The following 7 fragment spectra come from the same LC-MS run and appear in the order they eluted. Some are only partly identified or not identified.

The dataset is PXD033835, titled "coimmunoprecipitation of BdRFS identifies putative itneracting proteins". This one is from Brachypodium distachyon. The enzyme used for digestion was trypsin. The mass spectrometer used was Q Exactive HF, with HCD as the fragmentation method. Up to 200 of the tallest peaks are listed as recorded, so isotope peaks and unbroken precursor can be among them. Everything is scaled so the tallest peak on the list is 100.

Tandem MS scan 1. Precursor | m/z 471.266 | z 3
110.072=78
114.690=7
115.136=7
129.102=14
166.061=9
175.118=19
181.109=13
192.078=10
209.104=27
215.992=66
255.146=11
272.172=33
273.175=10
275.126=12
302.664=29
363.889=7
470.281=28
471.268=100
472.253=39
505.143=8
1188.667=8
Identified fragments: nothing assigned
Match: unknown

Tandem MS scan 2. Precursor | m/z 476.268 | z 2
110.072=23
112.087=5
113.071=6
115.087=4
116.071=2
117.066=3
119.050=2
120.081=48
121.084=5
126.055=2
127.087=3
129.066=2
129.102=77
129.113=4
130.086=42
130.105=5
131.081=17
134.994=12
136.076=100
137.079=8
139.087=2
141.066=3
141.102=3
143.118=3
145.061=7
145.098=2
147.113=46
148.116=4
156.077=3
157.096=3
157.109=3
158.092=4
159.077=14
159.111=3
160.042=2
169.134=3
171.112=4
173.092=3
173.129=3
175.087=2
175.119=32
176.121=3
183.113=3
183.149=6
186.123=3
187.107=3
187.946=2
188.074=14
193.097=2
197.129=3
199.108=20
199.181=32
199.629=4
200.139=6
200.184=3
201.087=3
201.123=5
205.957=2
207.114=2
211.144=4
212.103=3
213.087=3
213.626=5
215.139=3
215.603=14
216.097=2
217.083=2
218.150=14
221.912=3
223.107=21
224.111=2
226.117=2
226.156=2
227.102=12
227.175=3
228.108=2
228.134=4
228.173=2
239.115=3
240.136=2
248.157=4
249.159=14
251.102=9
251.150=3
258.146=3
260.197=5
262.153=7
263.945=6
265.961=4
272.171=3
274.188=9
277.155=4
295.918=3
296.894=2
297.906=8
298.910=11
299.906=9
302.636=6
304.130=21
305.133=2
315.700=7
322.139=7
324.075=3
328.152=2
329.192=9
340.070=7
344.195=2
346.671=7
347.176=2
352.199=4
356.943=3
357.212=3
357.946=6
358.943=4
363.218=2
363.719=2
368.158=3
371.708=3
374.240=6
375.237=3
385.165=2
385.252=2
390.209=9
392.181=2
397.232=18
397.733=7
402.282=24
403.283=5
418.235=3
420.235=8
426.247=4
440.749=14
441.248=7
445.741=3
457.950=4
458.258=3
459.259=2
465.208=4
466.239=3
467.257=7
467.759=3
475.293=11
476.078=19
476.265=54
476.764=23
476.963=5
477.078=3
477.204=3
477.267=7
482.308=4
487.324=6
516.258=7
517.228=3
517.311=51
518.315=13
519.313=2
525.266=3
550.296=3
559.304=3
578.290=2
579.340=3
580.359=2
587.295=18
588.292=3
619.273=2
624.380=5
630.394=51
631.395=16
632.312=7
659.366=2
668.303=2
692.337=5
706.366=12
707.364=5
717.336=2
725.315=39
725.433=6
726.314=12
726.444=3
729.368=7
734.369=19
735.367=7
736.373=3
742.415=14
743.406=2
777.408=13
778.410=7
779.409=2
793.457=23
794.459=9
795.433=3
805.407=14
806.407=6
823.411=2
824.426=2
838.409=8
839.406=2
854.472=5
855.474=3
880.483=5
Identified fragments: 129.102: y1-H2O; 130.086: y1-NH3; 130.105: y1-H2O+i; 131.081: a2; 136.076: imm(Y); 137.079: imm(Y)+i; 141.066: b2-H2O; 147.113: y1; 148.116: y1+i; 159.077: b2; 260.197: y2; 304.130: b3-H2O; 305.133: b3-H2O+i; 315.700: y6²⁺; 322.139: b3; 346.671: b7²⁺; 347.176: b7²⁺+i; 357.212: y3-NH3; 374.240: y3; 397.232: y7²⁺; 397.733: y7²⁺+i; 467.257: p-H2O²⁺; 467.759: p-H2O²⁺+i; 476.265: p²⁺; 476.764: p²⁺+i; 550.296: a6; 578.290: b6; 630.394: y6; 631.395: y6+i; 692.337: b7; 793.457: y7; 794.459: y7+i
Match: TGYKAGNLK
Confidence: tentative

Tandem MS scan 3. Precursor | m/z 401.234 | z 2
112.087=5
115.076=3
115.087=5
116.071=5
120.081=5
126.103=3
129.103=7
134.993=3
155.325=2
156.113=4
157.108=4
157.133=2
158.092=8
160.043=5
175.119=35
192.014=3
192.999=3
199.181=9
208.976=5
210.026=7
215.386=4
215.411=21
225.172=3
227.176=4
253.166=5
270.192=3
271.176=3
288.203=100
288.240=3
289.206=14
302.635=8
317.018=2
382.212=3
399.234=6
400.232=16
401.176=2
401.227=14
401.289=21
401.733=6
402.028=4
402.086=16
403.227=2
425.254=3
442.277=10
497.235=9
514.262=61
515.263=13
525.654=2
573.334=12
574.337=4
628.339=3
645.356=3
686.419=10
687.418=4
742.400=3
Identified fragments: nothing assigned
Match: none found

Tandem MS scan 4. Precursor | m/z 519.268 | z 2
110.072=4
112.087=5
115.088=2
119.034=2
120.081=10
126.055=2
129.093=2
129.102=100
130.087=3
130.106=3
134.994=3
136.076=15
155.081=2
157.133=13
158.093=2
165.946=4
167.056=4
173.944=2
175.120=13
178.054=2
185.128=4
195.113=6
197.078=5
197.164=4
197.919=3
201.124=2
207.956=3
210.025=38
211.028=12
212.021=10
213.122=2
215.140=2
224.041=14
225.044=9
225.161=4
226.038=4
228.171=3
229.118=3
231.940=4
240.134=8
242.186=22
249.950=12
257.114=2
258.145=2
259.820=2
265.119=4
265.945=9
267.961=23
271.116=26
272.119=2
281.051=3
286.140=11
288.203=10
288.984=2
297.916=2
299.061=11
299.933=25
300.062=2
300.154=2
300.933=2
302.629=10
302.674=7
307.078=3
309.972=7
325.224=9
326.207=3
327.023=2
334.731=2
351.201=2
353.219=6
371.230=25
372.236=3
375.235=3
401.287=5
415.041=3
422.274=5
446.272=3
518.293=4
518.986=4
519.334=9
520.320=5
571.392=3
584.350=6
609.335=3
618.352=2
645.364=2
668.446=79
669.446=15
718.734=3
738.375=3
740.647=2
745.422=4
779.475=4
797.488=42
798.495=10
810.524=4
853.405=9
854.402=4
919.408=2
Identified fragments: 112.087: imm(R-NH3); 136.076: imm(Y); 157.133: a2; 158.093: y1-NH3; 175.120: y1; 185.128: b2; 288.203: y2; 300.154: b3; 375.235: y3; 446.272: y4; 609.335: y5; 738.375: y6; 853.405: y7; 854.402: y7+i
Match: ALDEYASIR
Confidence: good
Molecular formula: C45H72N12O16 | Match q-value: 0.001 | Organism: Brachypodium distachyon

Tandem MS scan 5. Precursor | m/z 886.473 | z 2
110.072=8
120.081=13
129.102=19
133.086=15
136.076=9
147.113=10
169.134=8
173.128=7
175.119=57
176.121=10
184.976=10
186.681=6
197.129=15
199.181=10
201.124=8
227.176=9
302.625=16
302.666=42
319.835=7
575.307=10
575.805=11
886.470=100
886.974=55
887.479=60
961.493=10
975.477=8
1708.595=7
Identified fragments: nothing assigned
Match: unassigned

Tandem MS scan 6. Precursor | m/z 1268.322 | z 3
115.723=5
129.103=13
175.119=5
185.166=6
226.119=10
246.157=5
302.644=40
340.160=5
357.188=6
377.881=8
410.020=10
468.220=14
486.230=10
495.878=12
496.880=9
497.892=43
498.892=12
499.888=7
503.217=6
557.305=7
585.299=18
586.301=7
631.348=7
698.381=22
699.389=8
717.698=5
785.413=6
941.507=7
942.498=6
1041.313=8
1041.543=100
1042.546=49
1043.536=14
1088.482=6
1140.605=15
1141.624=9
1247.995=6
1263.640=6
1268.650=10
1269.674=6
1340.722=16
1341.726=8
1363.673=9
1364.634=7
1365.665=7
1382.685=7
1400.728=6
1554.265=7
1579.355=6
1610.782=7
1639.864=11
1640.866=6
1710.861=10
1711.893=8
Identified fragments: 175.119: y1; 226.119: internal-QP; 246.157: y2; 340.160: b4-NH3; 357.188: b4; 468.220: b5-H2O; 486.230: b5; 503.217: internal-PFEE; 557.305: y5-NH3; 585.299: b6; 586.301: b6+i; 631.348: y6; 698.381: b7; 699.389: b7+i; 785.413: b8; 941.507: b10; 1041.543: y10; 1042.546: y10+i; 1140.605: y11; 1340.722: y13; 1341.726: y13+i; 1363.673: b13; 1639.864: y16; 1640.866: y16+i
Match: GGNKEVLSGVM[+15.9949]FQPFEEVKAGELSLVPQGQGQSLAR
Confidence: good
Molecular formula: C166H268N46O54S | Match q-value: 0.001 | Organism: Brachypodium distachyon

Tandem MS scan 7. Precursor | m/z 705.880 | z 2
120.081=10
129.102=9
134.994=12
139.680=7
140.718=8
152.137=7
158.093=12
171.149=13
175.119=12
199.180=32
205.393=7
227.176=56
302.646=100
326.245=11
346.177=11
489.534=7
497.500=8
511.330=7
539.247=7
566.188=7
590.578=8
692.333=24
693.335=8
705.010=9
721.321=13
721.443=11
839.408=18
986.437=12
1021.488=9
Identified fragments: 120.081: imm(F); 158.093: y1-NH3; 175.119: y1; 199.180: a2; 227.176: b2; 326.245: b3; 346.177: internal-VVM[+15.9949]; 692.333: y6; 693.335: y6+i; 839.408: y7; 986.437: y8
Match: LIVVM[+15.9949]FPSFGER
Confidence: good
Molecular formula: C66H103N15O17S | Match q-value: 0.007 | Organism: Brachypodium distachyon